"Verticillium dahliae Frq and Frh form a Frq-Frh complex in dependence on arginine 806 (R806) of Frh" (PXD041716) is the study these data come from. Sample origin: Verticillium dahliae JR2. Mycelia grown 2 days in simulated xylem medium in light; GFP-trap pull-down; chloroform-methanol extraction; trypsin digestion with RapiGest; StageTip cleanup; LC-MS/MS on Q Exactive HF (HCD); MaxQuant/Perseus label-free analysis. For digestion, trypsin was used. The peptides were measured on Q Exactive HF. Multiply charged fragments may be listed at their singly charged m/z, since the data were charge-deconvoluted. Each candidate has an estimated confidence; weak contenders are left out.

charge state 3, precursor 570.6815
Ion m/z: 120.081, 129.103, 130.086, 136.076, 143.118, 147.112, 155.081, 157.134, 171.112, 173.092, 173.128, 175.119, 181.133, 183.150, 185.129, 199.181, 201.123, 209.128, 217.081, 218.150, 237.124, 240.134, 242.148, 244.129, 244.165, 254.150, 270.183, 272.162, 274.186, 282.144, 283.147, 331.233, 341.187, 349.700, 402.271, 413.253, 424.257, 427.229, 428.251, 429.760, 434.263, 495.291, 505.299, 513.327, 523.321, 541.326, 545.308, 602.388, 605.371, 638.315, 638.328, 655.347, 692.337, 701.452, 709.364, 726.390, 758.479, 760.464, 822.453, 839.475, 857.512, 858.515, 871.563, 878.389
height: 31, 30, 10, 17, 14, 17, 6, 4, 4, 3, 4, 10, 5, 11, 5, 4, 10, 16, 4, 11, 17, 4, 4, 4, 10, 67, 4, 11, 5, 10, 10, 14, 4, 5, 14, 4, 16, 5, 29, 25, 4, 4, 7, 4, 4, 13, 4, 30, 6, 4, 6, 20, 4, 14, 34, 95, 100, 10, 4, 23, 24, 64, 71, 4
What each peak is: y1 = 147.112, y2 = 218.150, y3 = 331.233, y4 = 402.271, y6 = 602.388, y7 = 701.452, y8 = 758.479, y9 = 871.563, b3 = 413.253, b6 = 655.347, b7 = 726.390, b8 = 839.475, b10++ = 505.299, y1-H2O = 129.103, y1-NH3 = 130.086, y2-NH3 = 201.123, b6-NH3 = 638.328, b7-NH3 = 709.364, b8-NH3 = 822.453, int LG-CO = 143.118, int AI-CO = 157.134, int LG = 171.112, int AI = 185.129, int LGA = 242.148, int GVS = 244.129, int SLA-H2O = 254.150, int LGV = 270.183, int SLA = 272.162
Hits: {"(+57.02)-NKLGANAILGVSLAIAK": "about even, 45%", "NK(+57.02)LGANAILGVSLAIAK": "less likely, 20%"}
Measured neutral mass: 1709.023 Da